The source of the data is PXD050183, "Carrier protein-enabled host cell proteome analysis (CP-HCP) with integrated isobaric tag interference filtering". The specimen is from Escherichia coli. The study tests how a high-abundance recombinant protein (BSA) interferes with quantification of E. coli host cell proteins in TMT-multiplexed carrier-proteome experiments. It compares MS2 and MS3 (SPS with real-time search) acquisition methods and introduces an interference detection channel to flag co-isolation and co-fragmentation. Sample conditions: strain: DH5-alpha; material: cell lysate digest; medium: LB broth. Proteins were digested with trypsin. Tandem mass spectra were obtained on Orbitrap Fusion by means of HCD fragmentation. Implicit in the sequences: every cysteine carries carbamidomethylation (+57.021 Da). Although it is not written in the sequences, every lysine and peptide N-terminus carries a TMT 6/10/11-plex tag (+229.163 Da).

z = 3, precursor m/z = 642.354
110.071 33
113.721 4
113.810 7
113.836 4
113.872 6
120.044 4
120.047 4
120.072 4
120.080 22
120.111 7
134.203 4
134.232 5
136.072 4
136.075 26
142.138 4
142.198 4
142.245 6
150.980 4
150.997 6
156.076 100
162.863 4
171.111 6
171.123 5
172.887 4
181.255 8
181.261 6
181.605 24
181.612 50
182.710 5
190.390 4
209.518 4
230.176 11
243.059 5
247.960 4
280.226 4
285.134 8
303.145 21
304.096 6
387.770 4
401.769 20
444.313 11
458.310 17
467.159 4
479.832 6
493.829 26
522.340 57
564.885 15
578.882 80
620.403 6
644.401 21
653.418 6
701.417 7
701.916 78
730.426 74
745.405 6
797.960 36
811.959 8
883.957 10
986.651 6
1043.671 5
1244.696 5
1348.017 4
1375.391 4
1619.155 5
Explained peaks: immonium H (110.071), immonium F (120.080), immonium Y (136.075), y1 (156.076), y2 (303.145), b3(2+) (401.769), b4(2+) (458.310), b5(2+) (493.829), b6(2+) (522.340), b7(2+) (578.882), b8(2+) (644.401), b9(2+) (701.916), b10(2+) (730.426), b11(2+) (811.959), b5 (986.651), b6 (1043.671)
Putative IDs:
* KTNLAGLMDGYFH (99%)
Mods: only the fixed ones
Theoretical neutral mass: 1924.0282 Da
Explained intensity: 62%
From protein: Formate acetyltransferase 1 (pflB, P09373)
Taxon: Escherichia coli
Precursor neutral mass: 1924.040 Da
Cleavage: one end was not made by the enzyme
Order not shown by the fragments: K1-N3